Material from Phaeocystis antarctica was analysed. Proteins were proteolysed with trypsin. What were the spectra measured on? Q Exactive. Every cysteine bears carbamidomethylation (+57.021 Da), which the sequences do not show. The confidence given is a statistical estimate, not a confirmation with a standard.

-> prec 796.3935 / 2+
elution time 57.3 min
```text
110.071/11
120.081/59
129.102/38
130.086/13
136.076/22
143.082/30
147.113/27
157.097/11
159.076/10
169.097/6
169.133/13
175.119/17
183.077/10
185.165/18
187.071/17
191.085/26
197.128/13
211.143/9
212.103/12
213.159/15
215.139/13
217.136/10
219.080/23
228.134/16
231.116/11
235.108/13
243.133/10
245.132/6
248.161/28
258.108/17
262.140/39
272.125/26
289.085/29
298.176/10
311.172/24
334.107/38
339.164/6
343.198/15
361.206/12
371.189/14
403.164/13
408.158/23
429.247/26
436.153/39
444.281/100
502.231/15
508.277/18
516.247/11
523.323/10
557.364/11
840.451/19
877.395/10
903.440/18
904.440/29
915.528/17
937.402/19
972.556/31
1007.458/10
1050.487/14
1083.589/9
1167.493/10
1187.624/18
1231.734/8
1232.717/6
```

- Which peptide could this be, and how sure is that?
  SMDASQGPNFLPVTK
Confidence: 0.99

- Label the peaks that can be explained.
  444.281 [y4], 120.081 [immonium F], 334.107 [b3], 129.102 [y1-H2O], 972.556 [y9], 248.161 [y2], 147.113 [y1], 191.085 [a2], 219.080 [b2], 915.528 [y8], 130.086 [y1-NH3], 557.364 [y5], 298.176 [internal PVT], 1083.589 [y10-NH3]

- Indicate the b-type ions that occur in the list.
  b2 and b3.

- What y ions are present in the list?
  y1, y2, y4, y5, y8 and y9.